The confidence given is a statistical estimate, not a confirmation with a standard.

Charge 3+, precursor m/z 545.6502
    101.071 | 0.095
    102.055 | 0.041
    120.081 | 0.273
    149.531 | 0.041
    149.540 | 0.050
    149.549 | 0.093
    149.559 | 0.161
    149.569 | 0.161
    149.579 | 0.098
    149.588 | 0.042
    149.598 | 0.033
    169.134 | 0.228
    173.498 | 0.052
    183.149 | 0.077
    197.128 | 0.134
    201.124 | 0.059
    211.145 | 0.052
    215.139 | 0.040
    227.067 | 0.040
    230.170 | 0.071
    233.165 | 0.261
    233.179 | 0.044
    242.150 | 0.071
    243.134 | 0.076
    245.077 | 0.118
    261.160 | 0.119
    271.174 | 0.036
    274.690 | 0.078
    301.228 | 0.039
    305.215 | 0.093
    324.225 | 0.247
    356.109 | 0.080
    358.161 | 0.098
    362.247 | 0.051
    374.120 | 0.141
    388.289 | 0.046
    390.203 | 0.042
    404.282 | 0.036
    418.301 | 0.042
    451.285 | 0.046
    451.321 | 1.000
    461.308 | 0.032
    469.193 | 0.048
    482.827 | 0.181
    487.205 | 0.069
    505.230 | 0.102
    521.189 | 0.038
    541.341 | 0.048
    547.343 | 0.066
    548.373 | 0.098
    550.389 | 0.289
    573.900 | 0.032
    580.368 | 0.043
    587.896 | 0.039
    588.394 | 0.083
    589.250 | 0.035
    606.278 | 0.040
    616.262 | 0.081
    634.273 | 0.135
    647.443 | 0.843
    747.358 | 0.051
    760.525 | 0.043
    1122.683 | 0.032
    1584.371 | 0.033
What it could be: {"FIEDELQIPVK(tmtpro)": "firm, 99%"}
Modified residues: a TMTpro tag on K11
Elemental formula: C70[13C]7H124N14[15N]2O22
Precursor mass error: +2.2 ppm
Backbone bonds with an ion: 9 of 10
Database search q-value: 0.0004
Protein's organism: Mus musculus
Order taken from the database: F1-I2
Matched peaks: 101.071 (imm. Q), 102.055 (imm. E), 120.081 (imm. F), 169.134 (int. PV-CO), 183.149 (int. IP-CO), 197.128 (int. PV), 211.145 (int. IP), 215.139 (int. IE-CO), 227.067 (int. ED-H2O), 233.165 (a(2)), 242.150 (int. LQ), 243.134 (int. IE), 245.077 (int. ED), 261.160 (b(2)), 305.215 (tag ion), 324.225 (y(3)^2), 356.109 (int. EDE-H2O), 358.161 (int. IED), 374.120 (int. EDE), 390.203 (b(3)), 451.321 (y(1)), 487.205 (int. IEDE), 505.230 (b(4)), 550.389 (y(2)), 606.278 (a(5)), 616.262 (b(5)-H2O), 634.273 (b(5)), 647.443 (y(3)), 747.358 (b(6)), 760.525 (y(4))

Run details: Sample: Mus musculus. Cleavage enzyme: trypsin. Fragment spectra were generated by HCD and measured on Orbitrap Fusion.